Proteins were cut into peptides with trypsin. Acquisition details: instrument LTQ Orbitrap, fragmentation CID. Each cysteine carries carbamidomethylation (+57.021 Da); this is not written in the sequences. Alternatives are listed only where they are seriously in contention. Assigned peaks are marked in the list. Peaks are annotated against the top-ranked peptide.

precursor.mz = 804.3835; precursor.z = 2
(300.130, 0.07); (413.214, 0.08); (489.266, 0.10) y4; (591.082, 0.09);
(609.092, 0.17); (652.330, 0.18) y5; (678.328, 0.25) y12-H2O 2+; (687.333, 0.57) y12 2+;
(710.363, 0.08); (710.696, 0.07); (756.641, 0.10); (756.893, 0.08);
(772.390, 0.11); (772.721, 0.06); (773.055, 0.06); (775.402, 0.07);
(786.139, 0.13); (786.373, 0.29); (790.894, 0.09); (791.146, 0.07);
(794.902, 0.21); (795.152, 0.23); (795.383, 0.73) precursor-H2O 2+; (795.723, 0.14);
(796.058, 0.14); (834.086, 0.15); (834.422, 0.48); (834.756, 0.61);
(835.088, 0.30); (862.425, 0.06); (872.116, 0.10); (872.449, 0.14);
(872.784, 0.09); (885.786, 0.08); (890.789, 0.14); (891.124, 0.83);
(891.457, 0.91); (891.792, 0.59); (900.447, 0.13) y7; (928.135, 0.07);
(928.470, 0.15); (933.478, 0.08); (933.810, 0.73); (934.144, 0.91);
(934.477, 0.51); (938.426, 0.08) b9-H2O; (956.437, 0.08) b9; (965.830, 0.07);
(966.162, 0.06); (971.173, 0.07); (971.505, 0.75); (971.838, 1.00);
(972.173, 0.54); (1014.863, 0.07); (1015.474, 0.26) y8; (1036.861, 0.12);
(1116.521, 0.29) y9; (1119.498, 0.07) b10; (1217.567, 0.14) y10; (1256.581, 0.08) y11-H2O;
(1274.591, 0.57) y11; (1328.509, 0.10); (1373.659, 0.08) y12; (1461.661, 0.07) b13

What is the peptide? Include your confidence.
AYVGTTDTFYDNIK (prob. 0.99)

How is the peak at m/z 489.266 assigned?
Ion y4 is the peak at m/z 489.266: the last 4 residues (DNIK), charge 1+.